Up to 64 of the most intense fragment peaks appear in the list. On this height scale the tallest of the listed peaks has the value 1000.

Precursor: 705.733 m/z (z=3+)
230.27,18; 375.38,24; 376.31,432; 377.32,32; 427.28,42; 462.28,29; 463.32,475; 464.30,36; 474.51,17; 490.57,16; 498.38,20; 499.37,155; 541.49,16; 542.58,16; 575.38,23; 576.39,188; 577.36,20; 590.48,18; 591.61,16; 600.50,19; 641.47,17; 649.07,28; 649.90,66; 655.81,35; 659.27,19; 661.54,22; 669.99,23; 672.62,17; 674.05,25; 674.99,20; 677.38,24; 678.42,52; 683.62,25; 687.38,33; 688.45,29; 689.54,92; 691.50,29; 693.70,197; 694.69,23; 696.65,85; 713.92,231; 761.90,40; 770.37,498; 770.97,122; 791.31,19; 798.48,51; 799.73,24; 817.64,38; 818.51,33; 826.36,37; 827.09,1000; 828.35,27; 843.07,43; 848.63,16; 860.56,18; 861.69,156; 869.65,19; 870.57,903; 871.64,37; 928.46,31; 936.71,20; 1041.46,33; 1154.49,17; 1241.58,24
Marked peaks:
376.31 → y1
463.32 → y2
576.39 → y3
689.54 → y4
817.64 → y6
499.37 → b3
798.48 → b6
649.90 → b11++
678.42 → b12++
713.92 → b13++
770.37 → b14++
827.09 → b15++
870.57 → b16++
575.38 → b10-H2O++
861.69 → b16-H2O++
377.32 → y1 iso1
464.30 → y2 iso1
577.36 → y3 iso1
Shortlist:
  [+229.1629]-VGIPSDPSANMGALISK[+229.1629], 0.99
Molecular formula: C87[13C]8H161N21[15N]2O28S; Bonds covered: 8 of 16; Order not fixed by the main ion series: V1-I3, P4-D6, P7-M11

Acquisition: Species sampled: Rattus norvegicus. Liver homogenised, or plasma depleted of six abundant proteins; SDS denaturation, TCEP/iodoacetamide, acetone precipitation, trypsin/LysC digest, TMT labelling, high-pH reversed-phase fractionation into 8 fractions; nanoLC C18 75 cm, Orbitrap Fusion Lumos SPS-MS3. The sample: strain: Han Wistar (RjHan:WI); time: 12 weeks on diet; diet: CDAA and CSAA animals mixed in one TMT plex. Protease used: trypsin. The instrument was Orbitrap Fusion Lumos, and the fragmentation method was CID. The fragment scans are low resolution (about ±0.5 m/z).